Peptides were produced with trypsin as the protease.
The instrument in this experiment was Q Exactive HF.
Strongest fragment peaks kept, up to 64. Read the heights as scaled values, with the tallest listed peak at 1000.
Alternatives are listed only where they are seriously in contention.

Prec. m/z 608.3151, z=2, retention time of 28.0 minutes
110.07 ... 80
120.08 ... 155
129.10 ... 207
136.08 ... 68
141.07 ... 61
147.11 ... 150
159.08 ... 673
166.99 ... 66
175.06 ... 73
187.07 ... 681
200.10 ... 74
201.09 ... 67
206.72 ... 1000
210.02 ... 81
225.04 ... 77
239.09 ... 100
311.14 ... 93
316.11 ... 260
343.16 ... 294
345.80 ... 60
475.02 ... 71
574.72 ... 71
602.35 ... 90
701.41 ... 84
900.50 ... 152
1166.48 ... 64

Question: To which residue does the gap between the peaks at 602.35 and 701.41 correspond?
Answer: Difference 99.06, in line with valine (V) (residue mass 99.07).

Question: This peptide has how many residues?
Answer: Residue count: 11.

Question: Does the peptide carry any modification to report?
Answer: Negative.

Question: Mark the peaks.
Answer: 147.11 = y1; 602.35 = y5; 701.41 = y6; 900.50 = y8; 187.07 = b2; 316.11 = b3; 129.10 = y1-H2O; 159.08 = a2; 200.10 = internal-AQ; 201.09 = internal-AE; 343.16 = internal-VQD

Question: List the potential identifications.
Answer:
1. DAEAQVQDVIK - high

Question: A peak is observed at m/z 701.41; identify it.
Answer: Identity of m/z 701.41: y6 - the last 6 residues (VQDVIK), charge 1+.

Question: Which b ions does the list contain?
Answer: b2 and b3.

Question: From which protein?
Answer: Ribosome maturation protein SDO1 homolog (PF1570, Q8U0L7), residues 142 to 152.